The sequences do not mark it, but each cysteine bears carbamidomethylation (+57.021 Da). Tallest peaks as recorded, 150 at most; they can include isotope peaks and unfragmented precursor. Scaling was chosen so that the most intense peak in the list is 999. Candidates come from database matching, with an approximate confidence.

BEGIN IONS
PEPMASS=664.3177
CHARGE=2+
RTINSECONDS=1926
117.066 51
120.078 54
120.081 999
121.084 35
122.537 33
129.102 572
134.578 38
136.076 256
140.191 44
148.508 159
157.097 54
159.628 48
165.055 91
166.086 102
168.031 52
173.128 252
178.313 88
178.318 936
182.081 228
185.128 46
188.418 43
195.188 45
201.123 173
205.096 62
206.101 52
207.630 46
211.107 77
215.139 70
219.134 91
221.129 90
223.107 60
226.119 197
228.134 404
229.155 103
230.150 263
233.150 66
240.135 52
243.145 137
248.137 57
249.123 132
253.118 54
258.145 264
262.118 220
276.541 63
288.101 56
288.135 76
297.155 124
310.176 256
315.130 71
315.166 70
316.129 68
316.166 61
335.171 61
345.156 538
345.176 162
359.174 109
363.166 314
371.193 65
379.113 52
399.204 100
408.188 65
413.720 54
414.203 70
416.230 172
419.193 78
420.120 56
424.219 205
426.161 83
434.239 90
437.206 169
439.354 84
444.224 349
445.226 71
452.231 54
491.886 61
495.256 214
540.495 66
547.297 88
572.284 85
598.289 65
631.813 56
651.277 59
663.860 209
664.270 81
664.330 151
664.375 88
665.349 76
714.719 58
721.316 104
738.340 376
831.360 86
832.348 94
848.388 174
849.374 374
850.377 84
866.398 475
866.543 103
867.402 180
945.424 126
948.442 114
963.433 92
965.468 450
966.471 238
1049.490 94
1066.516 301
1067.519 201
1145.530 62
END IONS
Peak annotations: F immonium = 120.081, b4-H2O = 345.156, y7 = 866.398, y8 = 965.468, VQ internal = 228.134, y6 = 738.340, y7-NH3 = 849.374, b5-H2O = 444.224, b4 = 363.166, y9 = 1066.516, y2 = 310.176, Y immonium = 136.076, TV-CO internal = 173.128, y8 iso1 = 966.471, y1 = 182.081, b3 = 262.118, y4 = 495.256, y3 = 424.219, y9 iso1 = 1067.519, y7 iso1 = 867.402, y7-H2O = 848.388, TV internal = 201.123, NK internal = 243.145, FT internal = 249.123, y8-NH3 = 948.442, y6-NH3 = 721.316, y9-NH3 = 1049.490, FT-CO internal = 221.129, b6-H2O = 572.284, y7-NH3 iso1 = 850.377, b5-H2O iso1 = 445.226, NEA internal = 315.130, y10-H2O++ = 598.289, GF internal = 205.096, a4 = 335.171, F immonium iso1 = 121.084
Possible peptides: {"GGFTVQNEANKY": "99%"}
PTMs: none | Chemical formula: C58H86N16O20 | Monoisotopic mass: 1326.6204 Da | Precursor mass error: +0.3 ppm | Intensity explained: 53% | Backbone bonds with an ion: 8 of 11 | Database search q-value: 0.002

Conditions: The specimen is from Homo sapiens. Conditions of this sample: method: Orbitrap Fusion Lumos, chymotrypsin digest, EThcD. Proteins were digested with chymotrypsin. The fragments were produced by HCD.